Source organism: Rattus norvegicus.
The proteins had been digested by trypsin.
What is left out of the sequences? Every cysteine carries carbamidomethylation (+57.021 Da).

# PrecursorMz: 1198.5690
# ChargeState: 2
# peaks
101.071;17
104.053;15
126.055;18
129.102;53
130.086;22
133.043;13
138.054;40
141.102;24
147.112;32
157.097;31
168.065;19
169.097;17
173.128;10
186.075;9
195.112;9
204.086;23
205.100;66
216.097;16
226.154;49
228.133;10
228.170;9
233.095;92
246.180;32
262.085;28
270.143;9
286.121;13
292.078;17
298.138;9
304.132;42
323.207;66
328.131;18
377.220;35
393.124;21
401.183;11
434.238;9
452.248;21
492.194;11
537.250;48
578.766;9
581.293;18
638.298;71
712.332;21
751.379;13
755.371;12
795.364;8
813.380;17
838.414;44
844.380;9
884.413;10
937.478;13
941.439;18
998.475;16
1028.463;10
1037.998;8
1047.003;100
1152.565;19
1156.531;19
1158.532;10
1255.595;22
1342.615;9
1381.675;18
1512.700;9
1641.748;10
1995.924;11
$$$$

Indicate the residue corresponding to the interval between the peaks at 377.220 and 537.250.
Here the gap is 160.030, a match for cysteine (C) with carbamidomethylation with its residue mass of 160.031.

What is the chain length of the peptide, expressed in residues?
21 amino acid residues.

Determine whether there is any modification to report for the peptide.
No modifications to list.

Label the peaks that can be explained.
y1 +K: 147.112
y2 +V: 246.180
y3 +M: 377.220
y4 +C: 537.250
y5 +T: 638.298
y6 +I: 751.379
y7 +S: 838.414
y8 +V: 937.478
y10 +SQ: 1152.565
y12 +TQ: 1381.675
y13 +M: 1512.700
y14 +E: 1641.748
y17 2+ +PKE: 998.475
y18 2+ +P: 1047.003
b2 +TM: 233.095
b3 +A: 304.132
b4 +P: 401.183
b7 +PKE: 755.371
b8 +E: 884.413
y1-H2O: 129.102
y1-NH3: 130.086
y2-H2O: 228.170
y16-NH3 2+: 941.439
y18-H2O 2+: 1037.998
b3-H2O: 286.121
a2: 205.100
int AP-CO: 141.102
int AP: 169.097
int PP: 195.112
int QS: 216.097
int PK: 226.154
int QV: 228.133
int TC: 262.085
int CM: 292.078
int PPK: 323.207
int TCM: 393.124
int PPKE: 452.248
int TCMV: 492.194
int PPKEE: 581.293
int PPKEEM: 712.332
Q immonium: 101.071
M immonium: 104.053
C(cam) immonium: 133.043

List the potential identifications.
TMAPPKEEMTQSQVSITCMVK
Assignment confidence: very strong, 99%
Other candidates: none in contention

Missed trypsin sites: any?
1; cleavage was missed after K6.

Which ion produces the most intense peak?
m/z 1047.003 is labelled y18 2+, which refers to the last 18 residues (PPKEEMTQSQVSITCMVK), charge 2+.

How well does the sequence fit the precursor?
Against the calculated m/z of 1198.5701, the error is -0.9 ppm.